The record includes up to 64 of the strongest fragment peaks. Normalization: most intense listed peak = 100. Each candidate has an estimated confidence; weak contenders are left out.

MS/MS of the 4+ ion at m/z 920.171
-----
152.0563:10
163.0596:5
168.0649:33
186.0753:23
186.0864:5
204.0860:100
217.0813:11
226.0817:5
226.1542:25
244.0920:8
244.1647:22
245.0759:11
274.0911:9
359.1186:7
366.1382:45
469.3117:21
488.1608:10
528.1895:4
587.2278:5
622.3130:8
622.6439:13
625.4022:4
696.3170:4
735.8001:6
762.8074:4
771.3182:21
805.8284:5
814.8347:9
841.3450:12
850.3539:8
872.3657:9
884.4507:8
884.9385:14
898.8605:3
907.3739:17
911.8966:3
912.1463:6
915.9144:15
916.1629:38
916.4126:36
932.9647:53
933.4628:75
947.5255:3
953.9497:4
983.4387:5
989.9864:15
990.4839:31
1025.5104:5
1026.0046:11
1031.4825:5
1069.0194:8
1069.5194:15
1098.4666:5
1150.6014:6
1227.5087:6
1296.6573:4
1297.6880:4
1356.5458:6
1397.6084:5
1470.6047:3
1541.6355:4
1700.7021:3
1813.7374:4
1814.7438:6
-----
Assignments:
ion	m/z
y18++ M+1	933.4628
y18++	932.9647
p-NH3++++ M+1	916.1629
p-NH3++++ M+2	916.4126
y19++ M+1	990.4839
y2-H2O	226.1542
y2	244.1647
y4	469.3117
b13++	771.3182
b16++	907.3739
p-NH3++++	915.9144
y21++ M+1	1069.5194
y19++	989.9864
y18+++ M+1	622.6439
b15-H2O++	841.3450
a2	217.0813
y20++ M+1	1026.0046
b2	245.0759
b4	488.1608
b14++	814.8347
b7	872.3657
y18+++	622.3130
y21++	1069.0194
b15++	850.3539
b3	359.1186
b10	1227.5087
b12++	735.8001
b16 M+1	1814.7438
b11	1356.5458
b5	587.2278
b14-H2O++	805.8284
b9	1098.4666
y20++	1025.5104
y6	625.4022
b16	1813.7374
b13	1541.6355
b13-NH3++	762.8074
b16-NH3++	898.8605
b12	1470.6047
Interpretation: DENEVERPEEENASANPPSGIEDETAENGVPKPK (prob. 0.99)
Theoretical neutral mass: 3676.6613 Da | Explained intensity: 64% | Bonds covered: 16 of 33 | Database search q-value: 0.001

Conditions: The protease used was trypsin. Fragmentation mode: HCD.